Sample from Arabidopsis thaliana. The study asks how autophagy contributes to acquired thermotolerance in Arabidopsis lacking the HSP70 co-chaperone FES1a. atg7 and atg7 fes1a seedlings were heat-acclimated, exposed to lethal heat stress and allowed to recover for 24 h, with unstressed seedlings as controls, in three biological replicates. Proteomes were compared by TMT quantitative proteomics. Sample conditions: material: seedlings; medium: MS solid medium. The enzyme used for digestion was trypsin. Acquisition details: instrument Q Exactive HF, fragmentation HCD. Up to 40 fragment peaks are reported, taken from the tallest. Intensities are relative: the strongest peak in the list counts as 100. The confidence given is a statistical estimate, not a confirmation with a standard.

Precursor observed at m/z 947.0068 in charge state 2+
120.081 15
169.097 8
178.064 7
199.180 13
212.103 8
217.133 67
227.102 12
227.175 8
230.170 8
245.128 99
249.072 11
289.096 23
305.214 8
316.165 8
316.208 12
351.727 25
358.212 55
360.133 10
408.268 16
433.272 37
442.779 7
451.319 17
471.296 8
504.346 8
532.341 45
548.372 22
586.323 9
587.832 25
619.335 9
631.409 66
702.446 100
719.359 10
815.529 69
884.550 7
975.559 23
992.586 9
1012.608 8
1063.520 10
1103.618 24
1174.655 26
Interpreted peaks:
120.081,imm. F
169.097,int AP
199.180,int LL-CO
217.133,int PF-CO
227.175,int LL
245.128,int PF
249.072,y_2+
289.096,int C(cam)Q
305.214,intact tag
316.165,int APF
358.212,int PFL
360.133,int C(cam)QA
433.272,b_1+
471.296,int PFLL
504.346,a_2+
532.341,b_2+
586.323,int PFLLD
631.409,b_3+
702.446,b_4+
719.359,y_6+
815.529,b_5+
975.559,b_6+
1103.618,b_7+
1174.655,b_8+
Assignment: (tmtpro)-QVVALC(cam)QAPFLLDD (99%)
PTMs: a TMTpro tag on the N-terminus and carbamidomethylation on C6 | Calculated monoisotopic mass: 1892.0038 Da | Mass error: -2.5 ppm | Explained intensity: 79% | Protein: Glutamate--glyoxylate aminotransferase 1 (GGAT1, Q9LR30) | Position in protein: 61-74 | Measured neutral mass: 1891.999 Da | Termini: one end was not made by the enzyme | Residues whose order the peaks leave open: P9-L12